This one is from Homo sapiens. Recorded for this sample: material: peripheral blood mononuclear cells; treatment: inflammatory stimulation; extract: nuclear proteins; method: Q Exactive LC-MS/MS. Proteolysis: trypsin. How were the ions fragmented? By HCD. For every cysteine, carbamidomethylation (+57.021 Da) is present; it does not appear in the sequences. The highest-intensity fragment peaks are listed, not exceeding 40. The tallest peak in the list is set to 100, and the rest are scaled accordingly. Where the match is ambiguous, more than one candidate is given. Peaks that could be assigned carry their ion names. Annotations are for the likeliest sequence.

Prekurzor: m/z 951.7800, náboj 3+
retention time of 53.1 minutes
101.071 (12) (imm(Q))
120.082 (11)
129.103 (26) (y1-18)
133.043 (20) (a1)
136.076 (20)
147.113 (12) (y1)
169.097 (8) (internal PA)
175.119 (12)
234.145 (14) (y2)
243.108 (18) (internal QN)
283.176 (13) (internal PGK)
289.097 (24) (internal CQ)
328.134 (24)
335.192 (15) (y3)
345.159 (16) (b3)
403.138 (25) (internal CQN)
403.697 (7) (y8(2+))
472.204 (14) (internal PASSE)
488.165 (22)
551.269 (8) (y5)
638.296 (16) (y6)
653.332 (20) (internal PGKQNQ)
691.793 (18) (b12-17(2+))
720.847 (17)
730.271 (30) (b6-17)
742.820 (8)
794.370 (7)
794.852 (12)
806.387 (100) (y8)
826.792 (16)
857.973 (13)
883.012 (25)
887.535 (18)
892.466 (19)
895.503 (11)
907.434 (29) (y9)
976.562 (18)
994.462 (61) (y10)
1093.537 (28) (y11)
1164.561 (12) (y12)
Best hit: CIACQNPGKQNQTTSAVSTPASSETSK via the M+1 peak
Assignment confidence: fairly high
PTMs: only the fixed ones; Chemical formula: C113H190N36O46S2; Explained intensity: 68%; Backbone bonds with an ion: 11 of 26; Source protein: E3 SUMO-protein ligase RanBP2 (RANBP2, P49792); Organism: Homo sapiens